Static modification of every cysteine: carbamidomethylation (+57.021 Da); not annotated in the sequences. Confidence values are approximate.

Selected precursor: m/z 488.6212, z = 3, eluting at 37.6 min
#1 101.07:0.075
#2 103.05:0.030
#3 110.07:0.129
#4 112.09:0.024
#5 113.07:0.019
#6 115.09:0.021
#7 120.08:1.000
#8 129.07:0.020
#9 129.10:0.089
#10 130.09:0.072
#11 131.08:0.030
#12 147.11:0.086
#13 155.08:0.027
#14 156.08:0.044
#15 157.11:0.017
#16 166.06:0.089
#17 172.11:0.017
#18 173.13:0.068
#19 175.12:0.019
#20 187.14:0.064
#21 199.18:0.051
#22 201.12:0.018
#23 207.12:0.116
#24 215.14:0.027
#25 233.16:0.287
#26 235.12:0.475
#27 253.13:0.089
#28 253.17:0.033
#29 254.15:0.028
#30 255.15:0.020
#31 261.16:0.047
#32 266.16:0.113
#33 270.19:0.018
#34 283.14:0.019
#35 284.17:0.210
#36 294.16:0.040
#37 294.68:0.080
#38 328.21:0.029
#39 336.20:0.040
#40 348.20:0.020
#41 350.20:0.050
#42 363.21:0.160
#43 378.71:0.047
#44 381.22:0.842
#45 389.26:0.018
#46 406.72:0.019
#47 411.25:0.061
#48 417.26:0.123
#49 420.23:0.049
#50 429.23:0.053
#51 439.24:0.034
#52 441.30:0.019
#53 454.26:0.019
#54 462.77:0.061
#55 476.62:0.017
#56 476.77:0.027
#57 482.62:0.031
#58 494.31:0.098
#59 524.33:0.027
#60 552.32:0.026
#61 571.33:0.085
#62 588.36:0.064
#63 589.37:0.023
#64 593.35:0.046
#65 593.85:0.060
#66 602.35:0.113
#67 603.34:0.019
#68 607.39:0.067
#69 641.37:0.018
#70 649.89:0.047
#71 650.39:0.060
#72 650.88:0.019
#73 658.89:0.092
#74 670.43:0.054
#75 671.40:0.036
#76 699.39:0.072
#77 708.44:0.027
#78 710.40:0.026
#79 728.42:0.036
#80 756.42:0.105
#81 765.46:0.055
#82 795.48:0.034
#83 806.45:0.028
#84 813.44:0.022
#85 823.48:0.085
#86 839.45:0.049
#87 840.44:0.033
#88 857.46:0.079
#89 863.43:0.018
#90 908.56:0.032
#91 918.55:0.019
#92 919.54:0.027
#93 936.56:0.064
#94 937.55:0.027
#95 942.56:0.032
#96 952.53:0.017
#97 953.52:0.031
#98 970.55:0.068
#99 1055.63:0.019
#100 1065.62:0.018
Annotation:
147.11  y1 +K
284.17  y2 +H
381.22  y3 +P
494.31  y4 +I
607.39  y5 +L
708.44  y6 +T
765.46  y7 +G
602.35  y11(2+)
658.89  y12(2+) +L
261.16  b2 +FL
417.26  b3 +R
571.33  b5 +PG
699.39  b6 +Q
350.20  b6(2+)
756.42  b7 +G
378.71  b7(2+)
857.46  b8 +T
429.23  b8(2+)
970.55  b9 +L
129.10  y1-H2O
130.09  y1-NH3
266.16  y2-H2O
363.21  y3-H2O
593.35  y11-H2O(2+)
649.89  y12-H2O(2+)
839.45  b8-H2O
840.44  b8-NH3
420.23  b8-H2O(2+)
952.53  b9-H2O
953.52  b9-NH3
476.77  b9-H2O(2+)
1065.62  b10-H2O
233.16  a2
389.26  a3
671.40  a6
728.42  a7
942.56  a9
482.62  prec-H2O(3+)
155.08  internal PG
187.14  internal TL-CO
207.12  internal PH-CO
215.14  internal TL
235.12  internal PH
270.19  internal LR
283.14  internal PGQ
348.20  internal IPH
439.24  internal RPGQ
101.07  immonium Q
110.07  immonium H
112.09  immonium R-NH3
120.08  immonium F
593.85  y11-H2O(2+) M+1
650.39  y12-H2O(2+) M+1
Sequences that fit:
- FLRPGQGTLIPHK [99%]
Mods: none
Chemical formula: C68H110N20O16
Monoisotopic mass: 1462.8409 Da
Explained intensity: 77%
Bond coverage: 11 of 12
From protein: Protein arginine N-methyltransferase domain-containing protein (MXAN_4412, Q1D440)
Residues whose order the peaks leave open: P4-G5

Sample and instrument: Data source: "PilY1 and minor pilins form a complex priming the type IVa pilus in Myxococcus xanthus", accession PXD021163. Sample species: Myxococcus xanthus DK 1622. The sample: strain: DK1622 derivative. Digest: trypsin. Mass spectrometer: Q Exactive.